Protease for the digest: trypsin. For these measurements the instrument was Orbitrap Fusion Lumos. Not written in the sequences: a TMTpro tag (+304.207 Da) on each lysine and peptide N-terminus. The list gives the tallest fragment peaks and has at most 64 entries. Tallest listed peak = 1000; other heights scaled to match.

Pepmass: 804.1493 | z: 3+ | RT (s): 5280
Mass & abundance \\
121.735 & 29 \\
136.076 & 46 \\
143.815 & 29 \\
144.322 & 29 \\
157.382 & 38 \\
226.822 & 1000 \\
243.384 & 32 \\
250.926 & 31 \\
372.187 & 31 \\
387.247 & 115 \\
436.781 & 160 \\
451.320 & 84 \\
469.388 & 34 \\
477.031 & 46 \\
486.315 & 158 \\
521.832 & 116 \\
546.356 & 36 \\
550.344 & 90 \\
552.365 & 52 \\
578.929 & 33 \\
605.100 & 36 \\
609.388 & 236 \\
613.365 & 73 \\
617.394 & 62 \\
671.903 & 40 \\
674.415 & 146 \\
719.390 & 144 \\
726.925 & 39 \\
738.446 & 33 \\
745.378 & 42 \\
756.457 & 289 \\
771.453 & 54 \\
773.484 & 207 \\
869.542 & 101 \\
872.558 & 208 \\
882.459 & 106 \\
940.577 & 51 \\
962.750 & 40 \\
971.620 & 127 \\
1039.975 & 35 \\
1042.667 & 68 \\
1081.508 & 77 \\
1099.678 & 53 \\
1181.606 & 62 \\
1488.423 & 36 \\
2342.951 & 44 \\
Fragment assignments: 372.187 -> int(SGVQ), 451.320 -> y1, 546.356 -> b3, 552.365 -> y2, 609.388 -> y3, 617.394 -> b4, 674.415 -> b5, 738.446 -> y4-H2O, 756.457 -> y4, 773.484 -> b6, 869.542 -> y5, 872.558 -> b7, 940.577 -> y6, 971.620 -> b8, 1042.667 -> b9, 1099.678 -> b10
Assignment: LGAAGVVVAGSGVQAIFGTK
Reliability: 99%
Elemental formula: C97[13C]14H186N24[15N]4O30
Calculated monoisotopic mass: 2409.4241 Da
Matched intensity: 39%
Bond coverage: 14 of 19
Residues the ladder does not order: L1-A3, S11-Q14